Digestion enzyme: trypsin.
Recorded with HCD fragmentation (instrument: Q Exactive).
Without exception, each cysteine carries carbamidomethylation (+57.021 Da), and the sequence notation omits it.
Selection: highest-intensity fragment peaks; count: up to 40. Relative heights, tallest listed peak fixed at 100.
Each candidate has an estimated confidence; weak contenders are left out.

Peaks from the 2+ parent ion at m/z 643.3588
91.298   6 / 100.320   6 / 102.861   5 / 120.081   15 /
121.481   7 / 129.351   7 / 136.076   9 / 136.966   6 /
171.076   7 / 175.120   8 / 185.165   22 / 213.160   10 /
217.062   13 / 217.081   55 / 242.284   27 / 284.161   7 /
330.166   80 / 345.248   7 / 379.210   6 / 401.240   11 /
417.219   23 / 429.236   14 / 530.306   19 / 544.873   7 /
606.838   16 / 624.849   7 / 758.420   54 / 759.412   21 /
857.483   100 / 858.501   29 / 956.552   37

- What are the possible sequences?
  1. TDLVVDLLNQR - 99%

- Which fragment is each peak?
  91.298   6 [?] / 100.320   6 [?] / 102.861   5 [?] / 120.081   15 [?] /
121.481   7 [?] / 129.351   7 [?] / 136.076   9 [?] / 136.966   6 [?] /
171.076   7 [?] / 175.120   8 [y1] / 185.165   22 [LV-CO internal] / 213.160   10 [LV internal] /
217.062   13 [?] / 217.081   55 [b2] / 242.284   27 [?] / 284.161   7 [?] /
330.166   80 [b3] / 345.248   7 [?] / 379.210   6 [?] / 401.240   11 [a4] /
417.219   23 [y3] / 429.236   14 [b4] / 530.306   19 [y4] / 544.873   7 [?] /
606.838   16 [?] / 624.849   7 [?] / 758.420   54 [y6] / 759.412   21 [?] /
857.483   100 [y7] / 858.501   29 [?] / 956.552   37 [y8]

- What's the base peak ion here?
  That's y7 at m/z 857.483, in other words the last 7 residues (VDLLNQR), charge 1+.

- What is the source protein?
  Serine carboxypeptidase-like 50 (SCPL50, Q9M9Q6, Arabidopsis thaliana), residues 281 to 291.

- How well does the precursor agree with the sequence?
  By calculation the m/z is 643.3592, which means an error of -0.6 ppm.